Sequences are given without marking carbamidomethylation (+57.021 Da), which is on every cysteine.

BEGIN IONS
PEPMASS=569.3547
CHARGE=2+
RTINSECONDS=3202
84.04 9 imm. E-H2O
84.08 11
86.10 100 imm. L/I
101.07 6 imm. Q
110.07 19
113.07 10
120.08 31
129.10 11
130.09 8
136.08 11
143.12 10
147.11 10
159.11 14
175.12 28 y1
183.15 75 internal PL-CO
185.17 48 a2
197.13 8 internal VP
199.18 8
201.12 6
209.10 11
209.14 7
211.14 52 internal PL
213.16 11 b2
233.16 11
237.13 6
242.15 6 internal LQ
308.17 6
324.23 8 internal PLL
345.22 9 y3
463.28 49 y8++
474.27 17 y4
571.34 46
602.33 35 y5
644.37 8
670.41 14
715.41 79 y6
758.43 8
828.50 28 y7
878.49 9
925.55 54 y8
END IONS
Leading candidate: IVPLLQEVAR, probability 99%
PTMs: none; Calculated monoisotopic mass: 1136.6917 Da; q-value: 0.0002; Residues the ladder does not order: I1-V2, V8-A9

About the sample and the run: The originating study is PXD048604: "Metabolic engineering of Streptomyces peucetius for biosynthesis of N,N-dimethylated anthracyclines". Sample source (organism): Streptomyces peucetius subsp. caesius. The enzyme used for digestion was trypsin. Data were collected with HCD fragmentation on Q Exactive HF.